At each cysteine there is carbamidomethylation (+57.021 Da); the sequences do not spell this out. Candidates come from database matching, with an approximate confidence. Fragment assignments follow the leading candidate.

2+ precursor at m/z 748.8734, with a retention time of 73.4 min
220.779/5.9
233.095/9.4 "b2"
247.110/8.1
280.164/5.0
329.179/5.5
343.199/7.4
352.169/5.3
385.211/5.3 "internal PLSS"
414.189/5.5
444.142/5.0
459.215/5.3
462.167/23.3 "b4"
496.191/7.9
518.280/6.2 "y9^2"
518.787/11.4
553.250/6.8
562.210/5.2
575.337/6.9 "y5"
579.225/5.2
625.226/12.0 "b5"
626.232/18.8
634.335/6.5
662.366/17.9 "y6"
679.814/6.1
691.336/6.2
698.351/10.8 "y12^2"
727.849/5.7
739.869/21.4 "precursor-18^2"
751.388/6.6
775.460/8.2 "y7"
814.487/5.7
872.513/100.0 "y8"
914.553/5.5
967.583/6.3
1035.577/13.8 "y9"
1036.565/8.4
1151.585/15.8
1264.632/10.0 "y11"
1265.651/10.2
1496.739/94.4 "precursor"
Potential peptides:
1. TMNDYPLSSILDK | 99%
Modified residues: none
Monoisotopic mass: 1495.7228 Da
Mass error: +6.3 ppm
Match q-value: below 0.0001
Protein: PRiA4b ORF-3-like protein (SAMN05444388_102497, A0A1M6WVB5)
Protein positions: 75-87
Protein's organism: Flavobacterium johnsoniae
Residues whose order the peaks leave open: N3-D4, S9-K13

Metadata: Species of origin: Flavobacterium johnsoniae. Experimental condition: medium: CYE medium. Protein cleavage by trypsin. The measurements were made on timsTOF Pro.